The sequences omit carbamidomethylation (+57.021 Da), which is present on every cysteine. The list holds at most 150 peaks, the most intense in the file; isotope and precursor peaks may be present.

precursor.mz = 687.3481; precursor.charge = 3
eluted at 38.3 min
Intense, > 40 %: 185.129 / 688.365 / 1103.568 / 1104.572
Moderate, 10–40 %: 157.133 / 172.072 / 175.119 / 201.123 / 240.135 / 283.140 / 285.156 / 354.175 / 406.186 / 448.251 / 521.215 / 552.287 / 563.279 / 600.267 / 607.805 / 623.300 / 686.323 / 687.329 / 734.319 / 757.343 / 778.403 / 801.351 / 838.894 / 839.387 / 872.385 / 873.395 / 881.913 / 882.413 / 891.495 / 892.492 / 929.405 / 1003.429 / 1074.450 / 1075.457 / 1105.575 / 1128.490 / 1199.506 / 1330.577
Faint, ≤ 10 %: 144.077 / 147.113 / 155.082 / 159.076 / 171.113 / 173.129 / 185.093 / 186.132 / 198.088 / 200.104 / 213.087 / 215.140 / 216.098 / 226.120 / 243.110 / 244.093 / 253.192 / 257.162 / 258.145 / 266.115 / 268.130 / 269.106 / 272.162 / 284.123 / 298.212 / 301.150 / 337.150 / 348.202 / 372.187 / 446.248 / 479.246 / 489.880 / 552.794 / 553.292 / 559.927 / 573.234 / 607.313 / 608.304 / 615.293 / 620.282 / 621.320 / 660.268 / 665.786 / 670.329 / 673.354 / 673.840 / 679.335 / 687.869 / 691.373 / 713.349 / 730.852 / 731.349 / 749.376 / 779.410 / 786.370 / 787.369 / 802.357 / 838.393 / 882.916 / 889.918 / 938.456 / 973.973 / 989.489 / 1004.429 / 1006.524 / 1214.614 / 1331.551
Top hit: IALSSQDNQPDLSKDTTAR - 0.99
Calculated monoisotopic mass: 2059.0182 Da
Mass error: +2.1 ppm
Bond coverage: 13 of 18
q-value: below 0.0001
Assigned peaks:
157.133: a(2)
173.129: int LS-CO
175.119: y(1)
185.093: int PD-CO
185.129: b(2)
186.132: b(2) M+1
198.088: int SQ-H2O
201.123: int LS
213.087: int PD
216.098: int SQ
226.120: int QP
243.110: int NQ
244.093: int QD
272.162: int ALS
298.212: b(3)
446.248: y(8)^2+
448.251: y(4)
552.287: y(10)^2+
552.794: y(10)^2+ M+1
553.292: y(10)^2+ M+2
563.279: y(5)
607.313: y(11)-H2O^2+
607.805: y(11)-NH3^2+
608.304: y(11)-NH3^2+ M+1
691.373: y(6)
730.852: y(13)^2+
731.349: y(13)^2+ M+1
749.376: b(14)^2+
778.403: y(7)
779.410: y(7) M+1
786.370: y(14)-NH3^2+
838.393: y(15)^2+
881.913: y(16)^2+
882.413: y(16)^2+ M+1
882.916: y(16)^2+ M+2
891.495: y(8)
892.492: y(8) M+1
938.456: y(17)^2+
973.973: y(18)^2+
989.489: y(9)-NH3
1006.524: y(9)
1103.568: y(10)
1104.572: y(10) M+1
1105.575: y(10) M+2
Probably mixed in: NGLTPLHMAAQGDHVDCAR [z=3] - b(2) 172.072, b(3) 285.156, y(3) 406.186, y(4) 521.215, y(5) 620.282, y(6) 757.343, y(10) 1128.490

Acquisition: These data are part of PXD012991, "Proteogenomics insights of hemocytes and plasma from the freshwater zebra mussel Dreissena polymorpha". Taxon: Dreissena polymorpha. The proteins underwent trypsin digestion. The data come from Q Exactive.